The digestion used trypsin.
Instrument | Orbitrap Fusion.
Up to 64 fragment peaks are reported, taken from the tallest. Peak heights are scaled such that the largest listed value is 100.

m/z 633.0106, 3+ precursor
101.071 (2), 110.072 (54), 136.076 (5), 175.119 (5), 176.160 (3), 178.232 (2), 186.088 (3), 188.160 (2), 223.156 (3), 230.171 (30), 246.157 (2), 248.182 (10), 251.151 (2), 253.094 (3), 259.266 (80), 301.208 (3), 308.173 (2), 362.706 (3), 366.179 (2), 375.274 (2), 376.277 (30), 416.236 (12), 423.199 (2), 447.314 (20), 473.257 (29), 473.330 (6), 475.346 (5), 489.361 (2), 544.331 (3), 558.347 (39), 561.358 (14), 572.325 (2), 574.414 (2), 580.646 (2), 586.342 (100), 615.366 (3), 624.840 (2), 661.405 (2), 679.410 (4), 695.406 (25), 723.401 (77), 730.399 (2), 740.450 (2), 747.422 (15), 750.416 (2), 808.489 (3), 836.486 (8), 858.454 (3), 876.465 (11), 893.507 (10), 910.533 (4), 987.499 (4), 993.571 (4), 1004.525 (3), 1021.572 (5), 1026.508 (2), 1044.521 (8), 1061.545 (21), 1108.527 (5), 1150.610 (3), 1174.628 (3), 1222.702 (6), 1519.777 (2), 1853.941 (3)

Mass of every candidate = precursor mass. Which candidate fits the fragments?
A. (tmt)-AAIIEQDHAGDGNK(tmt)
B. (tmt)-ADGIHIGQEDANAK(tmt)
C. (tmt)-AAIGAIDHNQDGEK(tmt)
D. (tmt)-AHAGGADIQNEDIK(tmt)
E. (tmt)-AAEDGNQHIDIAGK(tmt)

B, namely (tmt)-ADGIHIGQEDANAK(tmt).

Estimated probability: 99%
Ions assigned:
586.342 b4
723.401 b5
110.072 imm(H)
558.347 a4
376.277 y1
230.171 cleaved tag
473.257 b3
695.406 a5
1061.545 y8
447.314 y2
747.422 y5
561.358 y3
416.236 b2
876.465 y6
893.507 b7
836.486 b6
1044.521 y8-NH3
1021.572 b8
987.499 y7-NH3
993.571 a8
1150.610 b9
223.156 int IH-CO
858.454 y6-H2O
301.208 b1
186.088 int GQ
1174.628 y9
1004.525 y7
808.489 a6
544.331 y3-NH3
615.366 y4-NH3
251.151 int IH
730.399 y5-NH3
423.199 int DGIH
308.173 int GIH
101.071 imm(Q)